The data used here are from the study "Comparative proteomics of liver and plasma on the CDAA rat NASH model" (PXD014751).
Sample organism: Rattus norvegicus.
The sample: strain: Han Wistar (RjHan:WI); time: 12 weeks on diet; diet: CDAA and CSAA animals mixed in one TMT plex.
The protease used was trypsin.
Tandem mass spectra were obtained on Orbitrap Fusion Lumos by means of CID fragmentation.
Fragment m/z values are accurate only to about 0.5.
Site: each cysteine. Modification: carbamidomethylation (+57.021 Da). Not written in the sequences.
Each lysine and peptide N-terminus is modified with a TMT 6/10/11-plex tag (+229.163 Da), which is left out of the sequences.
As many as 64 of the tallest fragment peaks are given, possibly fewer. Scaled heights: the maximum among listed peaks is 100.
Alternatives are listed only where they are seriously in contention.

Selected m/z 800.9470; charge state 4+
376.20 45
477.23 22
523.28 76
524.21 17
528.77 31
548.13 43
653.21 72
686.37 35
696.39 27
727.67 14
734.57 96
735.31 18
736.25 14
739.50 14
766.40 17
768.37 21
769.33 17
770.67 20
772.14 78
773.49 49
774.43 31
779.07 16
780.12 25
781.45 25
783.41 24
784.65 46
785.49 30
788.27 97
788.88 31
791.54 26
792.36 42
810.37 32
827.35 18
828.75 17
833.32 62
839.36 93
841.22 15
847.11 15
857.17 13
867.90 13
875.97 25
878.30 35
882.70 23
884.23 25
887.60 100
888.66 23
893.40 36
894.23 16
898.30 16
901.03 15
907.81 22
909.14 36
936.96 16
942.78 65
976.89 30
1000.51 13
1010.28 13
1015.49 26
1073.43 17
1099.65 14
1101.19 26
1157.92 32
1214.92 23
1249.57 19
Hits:
  WKPADLKDVTDEDLNSYFK - 0.99
Theoretical neutral mass: 3199.7577 Da
Share of listed intensity explained: 41%
Neutral mass: 3199.759 Da
Order not fixed by the main ion series: W1-D5, L6-D11, N15-S16
Peak annotations: 376.20 (y(1)), 523.28 (y(2)), 524.21 (y(2) iso1), 528.77 (b(5)++), 653.21 (b(11)+++), 686.37 (y(3)), 696.39 (b(12)+++), 734.57 (b(13)+++), 773.49 (b(2) or y(4)), 810.37 (y(17)+++ or b(15)+++), 839.36 (b(16)+++), 887.60 (y(5)), 888.66 (y(5) iso1), 942.78 (b(18)+++), 1000.51 (y(6)), 1101.19 (b(13)++), 1157.92 (b(14)++), 1214.92 (b(15)++ or y(17)++)